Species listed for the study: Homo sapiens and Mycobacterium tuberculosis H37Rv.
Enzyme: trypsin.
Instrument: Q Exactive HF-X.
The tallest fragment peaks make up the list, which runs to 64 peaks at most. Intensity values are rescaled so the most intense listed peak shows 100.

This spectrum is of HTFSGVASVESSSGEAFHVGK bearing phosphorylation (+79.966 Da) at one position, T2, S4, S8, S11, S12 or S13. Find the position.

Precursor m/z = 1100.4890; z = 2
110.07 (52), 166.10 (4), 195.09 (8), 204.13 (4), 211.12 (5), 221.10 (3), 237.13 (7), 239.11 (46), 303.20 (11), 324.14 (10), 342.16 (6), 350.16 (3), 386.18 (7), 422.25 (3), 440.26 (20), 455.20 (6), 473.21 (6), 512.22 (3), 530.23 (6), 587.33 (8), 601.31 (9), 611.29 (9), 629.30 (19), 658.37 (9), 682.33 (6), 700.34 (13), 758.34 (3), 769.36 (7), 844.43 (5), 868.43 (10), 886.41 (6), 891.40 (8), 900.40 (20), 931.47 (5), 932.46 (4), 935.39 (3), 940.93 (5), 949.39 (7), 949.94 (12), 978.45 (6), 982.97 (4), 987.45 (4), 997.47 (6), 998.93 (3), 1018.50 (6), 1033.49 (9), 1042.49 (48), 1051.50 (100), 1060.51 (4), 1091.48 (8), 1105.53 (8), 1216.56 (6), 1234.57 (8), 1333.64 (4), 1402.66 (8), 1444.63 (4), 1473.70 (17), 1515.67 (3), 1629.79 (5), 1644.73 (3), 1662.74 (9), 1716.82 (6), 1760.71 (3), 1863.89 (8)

Supporting ion data: y11+ at 1105.53, y12+ at 1234.57 and y13+ at 1333.64. Fit: S8, not S11. A fit to b4+ at 473.21, b6+ at 629.30 and b7+ at 700.34 is obtained with S8 and not with S4. The ions y10+ at 1018.50, y11+ at 1105.53 and y12+ at 1234.57 fit S8 and not S12. Answer: S8 (HTFSGVAS[Phospho]VESSSGEAFHVGK).

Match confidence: high
Explained peaks:
204.13 y2+
303.20 y3+
440.26 y4+
587.33 y5+
658.37 y6+
844.43 y8+
931.47 y9+
1018.50 y10+
1105.53 y11+
1234.57 y12+
1333.64 y13+
239.11 b2+
386.18 b3+
473.21 b4+
530.23 b5+
629.30 b6+
700.34 b7+
1760.71 b17+
949.39 b18++
998.93 b19++
422.25 y4-H2O+
1216.56 y12-H2O+
1402.66 y14-H3PO4+
1473.70 y15-H3PO4+
1629.79 y17-H3PO4+
1716.82 y18-H3PO4+
1863.89 y19-H3PO4+
932.46 y19-H3PO4++
982.97 y20-H3PO4++
221.10 b2-H2O+
455.20 b4-H2O+
512.22 b5-H2O+
611.29 b6-H2O+
682.33 b7-H2O+
769.36 b8-H3PO4+
868.43 b9-H3PO4+
997.47 b10-H3PO4+
1444.63 b15-H3PO4+
1515.67 b16-H3PO4+
758.34 b16-H3PO4++
1662.74 b17-H3PO4+
900.40 b18-H3PO4++
949.94 b19-H3PO4++
978.45 b20-H3PO4++
211.12 a2+
601.31 a6+
1051.50 precursor-H3PO4++
1091.48 precursor-H2O++
237.13 internal HV
110.07 Imm-H